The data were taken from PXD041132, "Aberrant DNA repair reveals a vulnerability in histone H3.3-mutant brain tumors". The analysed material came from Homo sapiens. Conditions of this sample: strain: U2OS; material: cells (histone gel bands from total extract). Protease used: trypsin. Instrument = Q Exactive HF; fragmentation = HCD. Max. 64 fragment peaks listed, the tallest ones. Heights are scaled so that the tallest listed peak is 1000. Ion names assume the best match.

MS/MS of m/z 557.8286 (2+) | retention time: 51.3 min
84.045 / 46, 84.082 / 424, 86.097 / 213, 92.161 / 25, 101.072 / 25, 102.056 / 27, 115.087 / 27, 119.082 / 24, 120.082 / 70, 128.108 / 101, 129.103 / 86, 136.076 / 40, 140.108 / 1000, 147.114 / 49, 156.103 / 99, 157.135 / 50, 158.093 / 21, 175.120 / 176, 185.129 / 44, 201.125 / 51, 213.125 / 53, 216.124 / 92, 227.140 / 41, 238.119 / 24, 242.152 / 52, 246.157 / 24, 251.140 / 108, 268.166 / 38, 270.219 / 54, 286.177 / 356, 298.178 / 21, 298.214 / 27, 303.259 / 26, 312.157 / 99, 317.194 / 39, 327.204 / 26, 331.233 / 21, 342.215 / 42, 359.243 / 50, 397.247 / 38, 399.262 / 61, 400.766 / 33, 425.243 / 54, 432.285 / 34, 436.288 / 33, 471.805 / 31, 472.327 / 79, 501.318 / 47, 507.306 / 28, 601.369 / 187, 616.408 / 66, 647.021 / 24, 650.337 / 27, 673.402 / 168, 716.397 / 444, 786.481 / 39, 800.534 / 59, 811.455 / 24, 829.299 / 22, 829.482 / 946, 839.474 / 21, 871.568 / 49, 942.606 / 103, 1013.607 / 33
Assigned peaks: 175.12 is y1 | 359.24 is y2 | 472.33 is y3 | 601.37 is y4 | 716.40 is y5 | 829.48 is y6 | 1013.61 is y7 | 507.31 is y7²⁺ | 286.18 is b2 | 399.26 is b3 | 158.09 is y1-NH3 | 342.22 is y2-NH3 | 268.17 is b2-H2O | 270.22 is K(prop)L-CO internal | 298.21 is K(prop)L internal | 84.05 is immonium E-H2O | 86.10 is immonium L/I | 102.06 is immonium E
Rank 1: TK(prop)LDELK(prop)R
Confidence: 0.90
Error: +2.9 ppm
Matched intensity: 44%
Bonds covered: 7 of 7
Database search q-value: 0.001
Measured neutral mass: 1113.643 Da
Stretches of unproven order: none